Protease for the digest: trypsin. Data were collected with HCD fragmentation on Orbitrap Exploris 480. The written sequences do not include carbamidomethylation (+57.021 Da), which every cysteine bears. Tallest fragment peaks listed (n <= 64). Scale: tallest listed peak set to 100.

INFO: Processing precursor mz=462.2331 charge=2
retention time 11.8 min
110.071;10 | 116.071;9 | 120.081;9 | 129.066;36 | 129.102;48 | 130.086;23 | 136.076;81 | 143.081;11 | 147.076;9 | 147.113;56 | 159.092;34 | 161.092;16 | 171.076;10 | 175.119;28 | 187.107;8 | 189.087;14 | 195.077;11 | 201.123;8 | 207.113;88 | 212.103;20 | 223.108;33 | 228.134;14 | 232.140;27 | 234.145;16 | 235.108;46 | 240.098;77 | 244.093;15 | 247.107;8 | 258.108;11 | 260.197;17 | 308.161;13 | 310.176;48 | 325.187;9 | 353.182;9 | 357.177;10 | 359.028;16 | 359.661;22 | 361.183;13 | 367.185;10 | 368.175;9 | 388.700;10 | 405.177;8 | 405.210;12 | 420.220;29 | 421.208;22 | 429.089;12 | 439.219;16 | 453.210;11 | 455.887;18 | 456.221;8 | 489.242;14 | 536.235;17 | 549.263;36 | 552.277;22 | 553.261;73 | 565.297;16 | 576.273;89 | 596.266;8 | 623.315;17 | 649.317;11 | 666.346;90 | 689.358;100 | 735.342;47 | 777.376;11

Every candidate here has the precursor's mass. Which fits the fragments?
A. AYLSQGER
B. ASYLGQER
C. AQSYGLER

Answer: A
The b and y ion matches total 6 for A, 2 for B and 1 for C.

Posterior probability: 0.99
Marked peaks: {"y6+": 689.36, "y5+": 576.27, "a2+": 207.11, "imm(Y)": 136.08, "b2+": 235.11, "y1+": 175.12, "y4+": 489.24, "y3+": 361.18}